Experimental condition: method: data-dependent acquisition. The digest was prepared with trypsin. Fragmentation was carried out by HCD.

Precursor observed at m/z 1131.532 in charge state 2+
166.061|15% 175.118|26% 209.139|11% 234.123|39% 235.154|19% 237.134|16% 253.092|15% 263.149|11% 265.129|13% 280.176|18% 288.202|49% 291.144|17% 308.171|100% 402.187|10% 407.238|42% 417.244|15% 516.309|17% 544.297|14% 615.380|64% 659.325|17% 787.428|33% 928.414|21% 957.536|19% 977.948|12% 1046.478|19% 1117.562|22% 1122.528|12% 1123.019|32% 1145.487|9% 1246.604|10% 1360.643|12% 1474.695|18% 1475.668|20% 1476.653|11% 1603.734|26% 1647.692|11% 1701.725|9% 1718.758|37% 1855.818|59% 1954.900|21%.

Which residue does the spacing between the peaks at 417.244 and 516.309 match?
The gap is 99.065, which matches valine (V), residue mass 99.068.

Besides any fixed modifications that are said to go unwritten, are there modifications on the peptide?
Yes. Modification(s): carbamidomethylation on the N-terminus and carbamidomethylation on C10.

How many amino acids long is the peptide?
19 residues in total.

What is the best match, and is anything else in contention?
{"(cam)-LHVHDENNEC(cam)GIGDVVEIR": 0.90}

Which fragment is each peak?
308.171: b2
615.380: y5
1855.818: y16
288.202: y2
407.238: b3
1718.758: y15
787.428: y7
1123.019: prec-NH3++
175.118: y1
1603.734: y14
1117.562: y10
1954.900: y17
928.414: y16++
1046.478: y18++
957.536: y9
280.176: a2
1474.695: y13
659.325: b5
516.309: y4
237.134: internal HV
417.244: y3
253.092: internal HD
544.297: b4
977.948: y17++
1122.528: prec-H2O++
1360.643: y12
209.139: internal HV-CO
1246.604: y11
1145.487: b9
1701.725: y15-NH3

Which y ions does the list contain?
y1, y2, y3, y4, y5, y7, y9, y10, y11, y12, y13, y14, y15, y16, y17 and y18.

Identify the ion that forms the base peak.
The peak at m/z 308.171 belongs to b2, i.e. the first 2 residues (LH), charge 1+.

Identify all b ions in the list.
b2, b3, b4, b5 and b9.

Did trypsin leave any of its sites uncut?
None were missed.